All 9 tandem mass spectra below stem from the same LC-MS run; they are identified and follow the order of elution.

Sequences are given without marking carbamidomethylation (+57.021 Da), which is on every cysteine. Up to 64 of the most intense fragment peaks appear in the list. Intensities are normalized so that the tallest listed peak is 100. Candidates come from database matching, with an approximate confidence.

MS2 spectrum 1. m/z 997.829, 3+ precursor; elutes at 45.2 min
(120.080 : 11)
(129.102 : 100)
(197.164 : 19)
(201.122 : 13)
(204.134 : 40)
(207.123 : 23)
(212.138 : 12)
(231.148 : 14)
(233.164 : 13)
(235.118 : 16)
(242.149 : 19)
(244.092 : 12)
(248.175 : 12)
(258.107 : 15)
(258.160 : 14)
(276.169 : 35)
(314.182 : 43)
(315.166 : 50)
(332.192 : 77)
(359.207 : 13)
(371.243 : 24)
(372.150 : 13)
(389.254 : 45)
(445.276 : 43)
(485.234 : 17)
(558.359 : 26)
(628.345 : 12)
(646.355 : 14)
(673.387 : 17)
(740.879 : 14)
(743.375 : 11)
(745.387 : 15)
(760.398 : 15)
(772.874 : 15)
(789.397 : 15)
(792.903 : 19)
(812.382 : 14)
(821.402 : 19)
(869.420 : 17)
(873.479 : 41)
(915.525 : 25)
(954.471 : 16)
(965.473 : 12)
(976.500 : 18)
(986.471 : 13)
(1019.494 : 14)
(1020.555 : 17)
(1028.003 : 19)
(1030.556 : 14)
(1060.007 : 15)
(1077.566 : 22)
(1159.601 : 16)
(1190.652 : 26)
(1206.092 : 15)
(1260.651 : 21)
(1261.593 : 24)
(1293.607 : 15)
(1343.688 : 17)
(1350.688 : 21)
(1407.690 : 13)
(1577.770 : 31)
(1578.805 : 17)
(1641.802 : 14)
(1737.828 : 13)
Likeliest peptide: KFIQENIFGICPHM[+15.9949]TEDNKDLIQGK
Probability correct: 99%
Chemical formula: C131H207N35O41S2; Monoisotopic mass: 2990.4630 Da; Protein's organism: Homo sapiens
Matched peaks: imm. F at 120.080, y1-H2O at 129.102, y2 at 204.134, int. PH-CO at 207.123, int. PH at 235.118, int. IQ at 242.149, int. EN at 244.092, a2 at 248.175, int. QE at 258.107, b2-H2O at 258.160, b2 at 276.169, y3-H2O at 314.182, y3-NH3 at 315.166, y3 at 332.192, b3-H2O at 371.243, int. QEN at 372.150, b3 at 389.254, y4 at 445.276, int. IQEN at 485.234, y5 at 558.359, b5-H2O at 628.345, b5 at 646.355, y6 at 673.387, b6-NH3 at 743.375, b6 at 760.398, y13++ at 772.874, y14-CH4SO++ at 789.397, b13++ at 792.903, y14-H2O++ at 812.382, y14++ at 821.402, b7 at 873.479, y8 at 915.525, y17-CH4SO++ at 954.471, prec-CH4SO+++ at 976.500, y17++ at 986.471, b8 at 1020.555, y18-CH4SO++ at 1028.003, y9 at 1030.556, y18++ at 1060.007, b9 at 1077.566, y10 at 1159.601, b10 at 1190.652, y11 at 1260.651, y22-NH3++ at 1293.607, b11 at 1350.688, y12 at 1407.690, y14 at 1641.802, y15-CH4SO at 1737.828

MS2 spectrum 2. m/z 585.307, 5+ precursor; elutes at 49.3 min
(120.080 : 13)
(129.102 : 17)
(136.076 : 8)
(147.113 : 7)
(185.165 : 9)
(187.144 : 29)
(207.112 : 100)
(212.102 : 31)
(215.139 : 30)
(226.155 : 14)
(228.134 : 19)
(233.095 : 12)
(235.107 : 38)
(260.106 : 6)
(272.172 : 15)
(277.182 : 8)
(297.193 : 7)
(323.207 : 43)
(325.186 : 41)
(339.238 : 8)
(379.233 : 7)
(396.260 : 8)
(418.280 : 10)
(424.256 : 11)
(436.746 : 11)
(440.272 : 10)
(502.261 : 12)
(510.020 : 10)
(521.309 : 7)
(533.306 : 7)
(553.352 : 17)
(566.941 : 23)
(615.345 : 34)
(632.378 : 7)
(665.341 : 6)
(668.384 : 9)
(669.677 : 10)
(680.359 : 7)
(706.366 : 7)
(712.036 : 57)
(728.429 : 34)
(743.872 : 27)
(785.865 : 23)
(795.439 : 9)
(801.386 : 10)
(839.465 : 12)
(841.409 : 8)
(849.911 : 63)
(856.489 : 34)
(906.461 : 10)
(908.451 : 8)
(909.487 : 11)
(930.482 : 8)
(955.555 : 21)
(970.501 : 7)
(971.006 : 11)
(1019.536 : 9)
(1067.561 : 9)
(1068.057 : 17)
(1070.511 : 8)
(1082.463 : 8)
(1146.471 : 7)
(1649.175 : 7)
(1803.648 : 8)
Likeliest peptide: SFMPNLVPPKIPDGERVDFDDIHRK
Probability correct: 99%
Chemical formula: C131H204N36O38S; Monoisotopic mass: 2921.4858 Da; Protein's organism: Homo sapiens
Matched peaks: imm. F at 120.080, y1-H2O at 129.102, y1 at 147.113, a2 at 207.112, b2 at 235.107, y4++ at 277.182, int. PPK at 323.207, int. PNL at 325.186, int. PKI at 339.238, int. PNLV at 424.256, y3 at 440.272, int. PNLVP at 521.309, y4 at 553.352, y14+++ at 566.941, y5 at 668.384, y18+++ at 712.036, y12++ at 743.872, y13++ at 801.386, y14++ at 849.911, y15++ at 906.461, y7 at 930.482, y16++ at 970.501, y16++ isotope at 971.006, y18++ at 1067.561, y18++ isotope at 1068.057

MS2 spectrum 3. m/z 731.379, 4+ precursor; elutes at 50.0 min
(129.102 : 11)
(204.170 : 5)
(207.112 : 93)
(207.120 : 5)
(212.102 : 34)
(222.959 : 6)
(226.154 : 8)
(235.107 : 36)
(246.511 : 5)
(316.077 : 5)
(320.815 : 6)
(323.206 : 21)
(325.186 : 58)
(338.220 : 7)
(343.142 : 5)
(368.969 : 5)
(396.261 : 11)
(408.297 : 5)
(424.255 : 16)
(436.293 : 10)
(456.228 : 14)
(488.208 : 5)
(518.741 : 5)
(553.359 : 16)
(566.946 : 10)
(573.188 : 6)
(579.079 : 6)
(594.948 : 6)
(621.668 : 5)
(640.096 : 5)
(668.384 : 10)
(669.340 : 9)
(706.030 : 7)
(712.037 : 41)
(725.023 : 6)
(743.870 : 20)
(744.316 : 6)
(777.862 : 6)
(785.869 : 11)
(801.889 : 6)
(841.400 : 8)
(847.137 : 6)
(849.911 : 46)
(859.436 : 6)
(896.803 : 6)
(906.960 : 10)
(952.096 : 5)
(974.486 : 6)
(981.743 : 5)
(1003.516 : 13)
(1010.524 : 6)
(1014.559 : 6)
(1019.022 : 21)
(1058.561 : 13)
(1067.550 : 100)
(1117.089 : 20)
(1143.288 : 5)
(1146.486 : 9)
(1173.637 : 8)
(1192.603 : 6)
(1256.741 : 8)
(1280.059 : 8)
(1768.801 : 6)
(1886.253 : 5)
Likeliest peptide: SFMPNLVPPKIPDGERVDFDDIHRK
Probability correct: 90%
Chemical formula: C131H204N36O38S; Monoisotopic mass: 2921.4858 Da; Protein's organism: Homo sapiens
Matched peaks: y1-H2O at 129.102, a2 at 207.112, int. PN at 212.102, int. PK at 226.154, b2 at 235.107, int. PPK at 323.206, int. PNL at 325.186, int. MPN at 343.142, int. PNLV at 424.255, int. PPKI at 436.293, int. MPNL at 456.228, y4 at 553.359, y14+++ at 566.946, y22++++ at 640.096, y5 at 668.384, y18+++ at 712.037, y12++ at 743.870, y14-NH3++ at 841.400, y14++ at 849.911, y23+++ at 896.803, y17-NH3++ at 1010.524, y17++ at 1019.022, y18-H2O++ at 1058.561, y18++ at 1067.550, y19++ at 1117.089, y20++ at 1173.637

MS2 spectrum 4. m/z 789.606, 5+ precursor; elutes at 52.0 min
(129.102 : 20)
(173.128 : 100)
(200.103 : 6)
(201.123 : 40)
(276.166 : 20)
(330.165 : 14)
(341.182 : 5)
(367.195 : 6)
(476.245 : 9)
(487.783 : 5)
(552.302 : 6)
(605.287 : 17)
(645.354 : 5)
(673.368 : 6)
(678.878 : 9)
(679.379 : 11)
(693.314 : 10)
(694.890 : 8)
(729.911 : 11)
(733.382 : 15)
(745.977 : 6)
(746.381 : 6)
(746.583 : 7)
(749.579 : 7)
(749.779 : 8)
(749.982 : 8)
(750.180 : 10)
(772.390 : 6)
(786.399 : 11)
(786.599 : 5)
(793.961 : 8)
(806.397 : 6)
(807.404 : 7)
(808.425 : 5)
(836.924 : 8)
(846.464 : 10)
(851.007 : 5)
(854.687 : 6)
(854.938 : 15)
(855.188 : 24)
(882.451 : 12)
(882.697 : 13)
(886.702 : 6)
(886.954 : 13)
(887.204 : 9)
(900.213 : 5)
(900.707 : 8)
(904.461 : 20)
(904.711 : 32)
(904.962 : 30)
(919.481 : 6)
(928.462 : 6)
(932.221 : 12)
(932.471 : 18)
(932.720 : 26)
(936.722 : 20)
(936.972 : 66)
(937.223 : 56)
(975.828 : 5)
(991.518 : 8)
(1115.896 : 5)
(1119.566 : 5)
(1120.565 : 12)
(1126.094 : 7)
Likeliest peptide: SLEAQAEKYSQKEDRYEEEIKVLSDKLKEAETR with an M+1 precursor
Probability correct: 85%
Chemical formula: C169H276N46O62; Monoisotopic mass: 3941.9858 Da; Protein's organism: Homo sapiens
Matched peaks: a2 at 173.128, b2 at 201.123, y2 at 276.166, b3 at 330.165, y6++ at 367.195, y4 at 476.245, y8++ at 487.783, y5 at 605.287, y11++ at 645.354, y12++ at 694.890, y6 at 733.382, y7 at 846.464

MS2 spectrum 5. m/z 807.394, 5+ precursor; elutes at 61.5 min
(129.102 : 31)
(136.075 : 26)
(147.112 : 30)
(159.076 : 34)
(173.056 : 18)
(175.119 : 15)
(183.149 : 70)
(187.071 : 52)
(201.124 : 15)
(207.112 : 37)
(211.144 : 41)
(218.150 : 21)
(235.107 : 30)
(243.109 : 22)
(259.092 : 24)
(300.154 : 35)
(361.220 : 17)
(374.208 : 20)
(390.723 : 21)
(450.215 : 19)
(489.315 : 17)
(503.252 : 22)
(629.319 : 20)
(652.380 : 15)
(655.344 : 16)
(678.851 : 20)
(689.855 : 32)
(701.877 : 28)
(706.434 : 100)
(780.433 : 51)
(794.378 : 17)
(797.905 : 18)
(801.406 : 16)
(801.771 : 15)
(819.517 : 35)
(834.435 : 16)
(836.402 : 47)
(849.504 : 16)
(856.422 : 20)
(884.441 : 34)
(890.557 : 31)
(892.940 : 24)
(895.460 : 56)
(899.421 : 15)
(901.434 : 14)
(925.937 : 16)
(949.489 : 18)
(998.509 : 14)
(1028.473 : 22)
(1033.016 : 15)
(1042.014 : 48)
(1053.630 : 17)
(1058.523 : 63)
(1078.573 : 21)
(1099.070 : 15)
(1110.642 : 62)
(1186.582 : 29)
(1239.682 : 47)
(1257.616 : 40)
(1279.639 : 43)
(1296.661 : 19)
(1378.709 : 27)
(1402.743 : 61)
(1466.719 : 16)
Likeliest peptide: DAINQGM[+15.9949]DEELERDEKVFLLGEEVAQYDGAYKVSR
Probability correct: 90%
Chemical formula: C173H270N46O63S; Monoisotopic mass: 4031.9059 Da; Protein's organism: Homo sapiens
Matched peaks: imm. Y at 136.075, a2 at 159.076, y1 at 175.119, b2 at 187.071, b3 at 300.154, y3 at 361.220, y7++ at 390.723, y4 at 489.315, y11++ at 629.319, y5 at 652.380, y12++ at 678.851, y7 at 780.433, y15++ at 836.402, y16-NH3++ at 884.441, y16++ at 892.940, y8 at 895.460, y17++ at 949.489, y9 at 1058.523, y10 at 1186.582, y11 at 1257.616

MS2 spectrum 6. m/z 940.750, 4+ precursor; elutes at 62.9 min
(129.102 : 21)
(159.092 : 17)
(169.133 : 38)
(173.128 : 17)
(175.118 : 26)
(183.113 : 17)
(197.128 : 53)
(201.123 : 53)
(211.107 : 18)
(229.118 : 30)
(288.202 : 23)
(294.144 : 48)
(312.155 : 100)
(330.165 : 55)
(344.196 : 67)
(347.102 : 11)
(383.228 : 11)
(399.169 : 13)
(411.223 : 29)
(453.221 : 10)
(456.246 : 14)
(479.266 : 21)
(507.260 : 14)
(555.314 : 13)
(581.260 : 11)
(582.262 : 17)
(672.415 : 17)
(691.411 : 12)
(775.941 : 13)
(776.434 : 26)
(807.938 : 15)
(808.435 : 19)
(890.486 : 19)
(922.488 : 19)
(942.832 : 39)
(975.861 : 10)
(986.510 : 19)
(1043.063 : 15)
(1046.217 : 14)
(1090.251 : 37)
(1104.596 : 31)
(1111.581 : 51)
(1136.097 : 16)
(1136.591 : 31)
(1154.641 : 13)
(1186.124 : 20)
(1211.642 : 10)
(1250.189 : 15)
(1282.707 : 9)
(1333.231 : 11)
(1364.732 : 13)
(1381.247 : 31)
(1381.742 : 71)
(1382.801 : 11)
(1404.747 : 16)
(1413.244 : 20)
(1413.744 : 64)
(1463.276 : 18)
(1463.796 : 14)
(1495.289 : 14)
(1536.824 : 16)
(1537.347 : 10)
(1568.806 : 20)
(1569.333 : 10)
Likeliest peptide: EVTVPVFYPTEKVWLEVEPVGM[+15.9949]LKEGDRVEIR
Probability correct: 90%
Chemical formula: C172H271N41O51S; Monoisotopic mass: 3758.9593 Da; Protein's organism: Homo sapiens
Matched peaks: imm. W at 159.092, y1 at 175.118, a2 at 201.123, b2-H2O at 211.107, b2 at 229.118, y2 at 288.202, b3-H2O at 312.155, b3 at 330.165, int. PVF at 344.196, b4-H2O at 411.223, int. PTEK at 456.246, int. PVFY at 507.260, int. PTEKV at 555.314, y5 at 672.415, y14++ at 807.938, y14++ isotope at 808.435, y17++ at 986.510, y18++ at 1043.063, y19++ at 1136.097, y19++ isotope at 1136.591, y23++ at 1364.732, y24-CH4SO++ at 1381.247, y24-CH4SO++ isotope at 1381.742, y24-NH3++ at 1404.747, y24++ at 1413.244, y24++ isotope at 1413.744

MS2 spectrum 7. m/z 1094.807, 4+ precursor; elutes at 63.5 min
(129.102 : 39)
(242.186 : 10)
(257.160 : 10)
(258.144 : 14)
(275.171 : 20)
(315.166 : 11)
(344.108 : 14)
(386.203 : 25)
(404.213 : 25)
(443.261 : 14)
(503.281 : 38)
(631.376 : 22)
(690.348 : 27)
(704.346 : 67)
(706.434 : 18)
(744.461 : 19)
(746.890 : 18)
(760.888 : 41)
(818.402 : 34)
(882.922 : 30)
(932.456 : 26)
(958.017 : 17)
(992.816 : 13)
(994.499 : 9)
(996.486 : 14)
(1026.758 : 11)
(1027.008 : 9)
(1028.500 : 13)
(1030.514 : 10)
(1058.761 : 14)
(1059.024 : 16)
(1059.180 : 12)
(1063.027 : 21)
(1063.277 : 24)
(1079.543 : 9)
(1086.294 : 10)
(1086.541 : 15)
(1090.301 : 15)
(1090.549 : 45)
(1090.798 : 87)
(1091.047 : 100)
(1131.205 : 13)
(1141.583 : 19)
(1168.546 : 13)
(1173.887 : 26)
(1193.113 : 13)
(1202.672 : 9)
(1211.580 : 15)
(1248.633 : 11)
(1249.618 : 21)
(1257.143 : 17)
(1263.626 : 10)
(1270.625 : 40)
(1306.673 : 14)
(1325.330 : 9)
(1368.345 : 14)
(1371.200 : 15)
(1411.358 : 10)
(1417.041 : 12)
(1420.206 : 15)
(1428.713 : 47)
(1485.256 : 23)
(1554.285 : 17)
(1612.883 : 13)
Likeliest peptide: KGEKEQQEAIEHIDEVQNEIDRLNEQASEEILKVEQK
Probability correct: 99%
Chemical formula: C184H303N53O70; Monoisotopic mass: 4375.1779 Da; Protein's organism: Homo sapiens
Matched peaks: y1-H2O at 129.102, int. LK at 242.186, y2-H2O at 257.160, y2-NH3 at 258.144, y2 at 275.171, b3 at 315.166, y3-H2O at 386.203, y3 at 404.213, b4 at 443.261, y4 at 503.281, y5 at 631.376, b12++ at 704.346, y6 at 744.461, b13++ at 760.888, b14++ at 818.402, b15++ at 882.922, b16++ at 932.456, b17++ at 996.486, b9 at 1028.500, prec-H2O++++ at 1090.301, prec-NH3++++ at 1090.549, prec-NH3++++ isotope at 1090.798, prec-NH3++++ 2nd isotope at 1091.047, b10 at 1141.583, b30+++ at 1173.887, y20++ at 1193.113, b31+++ at 1211.580, y21-NH3++ at 1248.633, y21++ at 1257.143, b11 at 1270.625, y22++ at 1306.673, y23++ at 1371.200, y24-NH3++ at 1420.206, y24++ at 1428.713, y25++ at 1485.256

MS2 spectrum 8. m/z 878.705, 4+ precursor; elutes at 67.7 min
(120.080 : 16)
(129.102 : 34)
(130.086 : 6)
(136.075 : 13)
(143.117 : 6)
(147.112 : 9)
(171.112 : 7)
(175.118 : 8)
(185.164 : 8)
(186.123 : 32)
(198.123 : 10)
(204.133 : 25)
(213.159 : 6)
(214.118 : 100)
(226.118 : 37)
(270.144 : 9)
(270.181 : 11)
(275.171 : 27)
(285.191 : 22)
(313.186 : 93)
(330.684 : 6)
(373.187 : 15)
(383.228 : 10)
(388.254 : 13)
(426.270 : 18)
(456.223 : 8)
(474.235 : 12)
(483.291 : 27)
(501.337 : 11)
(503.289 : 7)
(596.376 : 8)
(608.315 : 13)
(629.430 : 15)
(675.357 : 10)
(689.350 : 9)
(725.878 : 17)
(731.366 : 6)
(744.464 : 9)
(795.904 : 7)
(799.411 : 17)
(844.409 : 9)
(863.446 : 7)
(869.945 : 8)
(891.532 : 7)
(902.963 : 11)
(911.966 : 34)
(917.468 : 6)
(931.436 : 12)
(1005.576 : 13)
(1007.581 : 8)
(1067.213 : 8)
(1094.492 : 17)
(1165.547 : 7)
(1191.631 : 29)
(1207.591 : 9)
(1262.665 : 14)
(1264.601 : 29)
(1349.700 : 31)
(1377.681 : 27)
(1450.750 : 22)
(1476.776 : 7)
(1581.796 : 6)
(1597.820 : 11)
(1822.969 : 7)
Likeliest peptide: [+43.0058]-GLVLGIYSKEKEDDVPQFTSAGENFDKLLAGK
Probability correct: 99%
Chemical formula: C157H247N39O52; Monoisotopic mass: 3510.7882 Da; Protein's organism: Homo sapiens
Matched peaks: imm. F at 120.080, y1-H2O at 129.102, y1-NH3 at 130.086, imm. Y at 136.075, int. LG-CO at 143.117, y1 at 147.112, int. LG at 171.112, int. LV-CO at 185.164, a2 at 186.123, int. PQ-CO at 198.123, y2 at 204.133, int. LV at 213.159, b2 at 214.118, int. PQ at 226.118, int. VLG at 270.181, y3 at 275.171, a3 at 285.191, b3 at 313.186, int. PQF at 373.187, y4 at 388.254, b4 at 426.270, int. PQFT at 474.235, b5 at 483.291, y5 at 501.337, y9++ at 503.289, b6 at 596.376, y17+++ at 608.315, y6 at 629.430, y13++ at 675.357, y14++ at 725.878, y7 at 744.464, b14++ at 795.904, y15++ at 799.411, y16++ at 863.446, y8 at 891.532, y17-H2O++ at 902.963, y17++ at 911.966, y9 at 1005.576, y29+++ at 1067.213, y11 at 1191.631, y12 at 1262.665, y13 at 1349.700, y14 at 1450.750, y15 at 1597.820

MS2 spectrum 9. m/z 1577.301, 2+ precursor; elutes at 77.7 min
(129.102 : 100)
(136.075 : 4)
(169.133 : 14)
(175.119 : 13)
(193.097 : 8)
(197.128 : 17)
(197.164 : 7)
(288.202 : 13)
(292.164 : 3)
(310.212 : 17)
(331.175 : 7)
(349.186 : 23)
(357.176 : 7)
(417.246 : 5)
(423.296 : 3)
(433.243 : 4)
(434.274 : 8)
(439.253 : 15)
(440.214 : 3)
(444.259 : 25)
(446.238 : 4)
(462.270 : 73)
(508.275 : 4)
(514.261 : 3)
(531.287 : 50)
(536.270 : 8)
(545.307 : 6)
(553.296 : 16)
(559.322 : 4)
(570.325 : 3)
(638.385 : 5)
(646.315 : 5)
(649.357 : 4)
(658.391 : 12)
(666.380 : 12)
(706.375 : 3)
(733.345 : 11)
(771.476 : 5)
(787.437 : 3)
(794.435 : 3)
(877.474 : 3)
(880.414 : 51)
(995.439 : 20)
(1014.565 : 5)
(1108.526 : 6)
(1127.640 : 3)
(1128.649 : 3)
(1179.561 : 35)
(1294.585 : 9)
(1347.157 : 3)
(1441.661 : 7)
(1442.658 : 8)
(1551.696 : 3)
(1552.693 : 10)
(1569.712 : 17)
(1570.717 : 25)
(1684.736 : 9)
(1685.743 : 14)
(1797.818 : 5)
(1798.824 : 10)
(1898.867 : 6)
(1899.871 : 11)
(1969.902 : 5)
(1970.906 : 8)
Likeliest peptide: GYKIPVIENLGATLDQFDAIDFSDNEIR
Probability correct: 99%
Chemical formula: C141H217N35O47; Monoisotopic mass: 3152.5666 Da; Protein's organism: Homo sapiens
Matched peaks: imm. Y at 136.075, int. PV-CO at 169.133, y1 at 175.119, a2 at 193.097, int. PV at 197.128, y2 at 288.202, int. YK at 292.164, int. IPV at 310.212, b3-H2O at 331.175, b3 at 349.186, int. IEN at 357.176, y3 at 417.246, int. IPVI at 423.296, a4 at 434.274, int. PVIE at 439.253, b4-H2O at 444.259, b4 at 462.270, y4-NH3 at 514.261, y4 at 531.287, int. PVIEN at 553.296, b5 at 559.322, y5 at 646.315, b6 at 658.391, int. PVIENL at 666.380, y6 at 733.345, b7 at 771.476, y7 at 880.414, y8 at 995.439, b9 at 1014.565, y9 at 1108.526, b10 at 1127.640, b10 isotope at 1128.649, y10 at 1179.561, y11 at 1294.585, y12 at 1441.661, y12 isotope at 1442.658, y13-H2O at 1551.696, y13-NH3 at 1552.693, y13 at 1569.712, y13 isotope at 1570.717, y14 at 1684.736, y14 isotope at 1685.743, y15 at 1797.818, y15 isotope at 1798.824, y16 at 1898.867, y16 isotope at 1899.871, y17 at 1969.902, y17 isotope at 1970.906

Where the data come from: Species of origin: Homo sapiens. Sample details: clinical group: histologically normal; time: fetal; material: heart; extract: basic reversed-phase peptide fractionation; method: basic reversed-phase fractionation, LTQ Orbitrap Elite; fraction: 25. The protein sample was treated with trypsin for digestion. Which fragmentation method? HCD.